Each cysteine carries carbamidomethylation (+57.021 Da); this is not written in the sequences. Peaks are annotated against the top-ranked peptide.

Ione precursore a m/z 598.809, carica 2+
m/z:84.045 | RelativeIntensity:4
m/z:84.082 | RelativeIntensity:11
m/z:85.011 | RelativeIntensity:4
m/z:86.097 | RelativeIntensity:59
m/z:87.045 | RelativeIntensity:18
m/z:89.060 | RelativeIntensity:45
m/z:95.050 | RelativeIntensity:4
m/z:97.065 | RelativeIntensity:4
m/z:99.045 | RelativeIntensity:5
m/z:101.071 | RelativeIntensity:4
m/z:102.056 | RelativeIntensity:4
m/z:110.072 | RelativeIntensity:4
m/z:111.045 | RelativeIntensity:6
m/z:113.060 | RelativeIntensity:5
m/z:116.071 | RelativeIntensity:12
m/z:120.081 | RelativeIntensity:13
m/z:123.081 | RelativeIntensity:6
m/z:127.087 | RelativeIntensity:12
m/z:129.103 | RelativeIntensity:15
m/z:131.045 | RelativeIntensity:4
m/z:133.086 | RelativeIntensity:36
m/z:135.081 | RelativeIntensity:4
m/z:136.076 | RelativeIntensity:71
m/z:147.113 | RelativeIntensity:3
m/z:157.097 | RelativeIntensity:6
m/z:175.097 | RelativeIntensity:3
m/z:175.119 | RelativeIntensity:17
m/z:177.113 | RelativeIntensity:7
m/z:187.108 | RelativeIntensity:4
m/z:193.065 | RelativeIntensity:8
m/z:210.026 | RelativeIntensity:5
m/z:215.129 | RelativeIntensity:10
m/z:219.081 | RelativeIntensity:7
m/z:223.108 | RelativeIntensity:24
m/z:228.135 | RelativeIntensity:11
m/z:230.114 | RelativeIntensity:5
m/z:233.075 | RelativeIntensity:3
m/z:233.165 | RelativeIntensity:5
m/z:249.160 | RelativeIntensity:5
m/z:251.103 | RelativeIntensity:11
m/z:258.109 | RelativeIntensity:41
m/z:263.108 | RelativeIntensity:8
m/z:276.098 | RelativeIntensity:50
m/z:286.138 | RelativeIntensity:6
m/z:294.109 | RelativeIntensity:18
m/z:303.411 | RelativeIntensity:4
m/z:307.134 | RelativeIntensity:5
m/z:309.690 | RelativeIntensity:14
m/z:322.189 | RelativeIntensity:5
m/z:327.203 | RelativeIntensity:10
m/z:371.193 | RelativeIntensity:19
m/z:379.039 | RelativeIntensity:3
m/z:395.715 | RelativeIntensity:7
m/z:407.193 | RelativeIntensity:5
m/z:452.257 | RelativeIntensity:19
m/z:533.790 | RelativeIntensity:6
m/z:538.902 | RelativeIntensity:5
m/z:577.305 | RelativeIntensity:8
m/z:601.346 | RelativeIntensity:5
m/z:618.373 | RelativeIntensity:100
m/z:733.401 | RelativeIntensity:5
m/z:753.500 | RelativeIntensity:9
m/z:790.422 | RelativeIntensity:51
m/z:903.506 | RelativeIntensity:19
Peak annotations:
ion	m/z
y1	175.119
y2	322.189
y5	618.373
y5++	309.690
y6	733.401
y7	790.422
y7++	395.715
y8	903.506
y8++	452.257
y9++	533.790
b1	131.045
b2	294.109
b3	407.193
y5-NH3	601.346
b2-H2O	276.098
internal-LGD	286.138
Imm-K-NH3	84.082
Imm-L/I	86.097
Imm-F	120.081
Imm-Y	136.076
Possible identities:
1. (carb)-SYLGDPAKFR (90%)
Chemical formula: C54H81N15O16; Calculated monoisotopic mass: 1195.5986 Da; Bonds covered: 7 of 9; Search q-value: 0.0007; Observed mass: 1195.603 Da; Residues the ladder does not order: P6-K8

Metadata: organism=Candidatus Nitrospira inopinata. Proteins were subjected to digestion with trypsin. Recorded with HCD fragmentation (instrument: Q Exactive HF).